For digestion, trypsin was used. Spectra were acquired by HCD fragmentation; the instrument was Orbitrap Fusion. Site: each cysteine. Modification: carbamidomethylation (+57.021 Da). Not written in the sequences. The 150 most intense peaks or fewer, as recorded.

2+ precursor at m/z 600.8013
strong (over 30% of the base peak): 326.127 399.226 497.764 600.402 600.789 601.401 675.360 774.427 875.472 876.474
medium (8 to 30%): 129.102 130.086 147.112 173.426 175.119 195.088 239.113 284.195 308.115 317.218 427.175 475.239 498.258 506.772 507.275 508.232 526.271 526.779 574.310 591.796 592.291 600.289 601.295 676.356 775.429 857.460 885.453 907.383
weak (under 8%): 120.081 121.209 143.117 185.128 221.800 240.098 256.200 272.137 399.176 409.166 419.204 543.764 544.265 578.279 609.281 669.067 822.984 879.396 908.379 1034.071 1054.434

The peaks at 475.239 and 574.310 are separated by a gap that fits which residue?
Delta = 99.071; match: valine (V) (residue mass 99.068).

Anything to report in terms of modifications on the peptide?
Nope.

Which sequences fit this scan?
MGHTVTVWNR
Conf.: 0.99

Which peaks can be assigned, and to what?
- 875.472: y7
- 774.427: y6
- 675.360: y5
- 497.764: y8-H2O++
- 876.474: y7 isotope
- 326.127: b3
- 591.796: precursor-H2O++
- 775.429: y6 isotope
- 498.258: y8-NH3++
- 506.772: y8++
- 475.239: y3
- 857.460: y7-H2O
- 574.310: y4
- 175.119: y1
- 239.113: internal HT
- 508.232: b5-H2O
- 526.271: y9-H2O++
- 427.175: b4
- 507.275: y8++ isotope
- 195.088: internal GH
- 308.115: b3-H2O
- 409.166: b4-H2O
- 609.281: b6-H2O
- 272.137: y2-NH3

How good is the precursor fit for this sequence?
We calculate m/z 600.8008, so the error is +0.9 ppm.

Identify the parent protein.
Cytokine-like nuclear factor N-PAC (GLYR1, Q49A26), residues 289 to 298.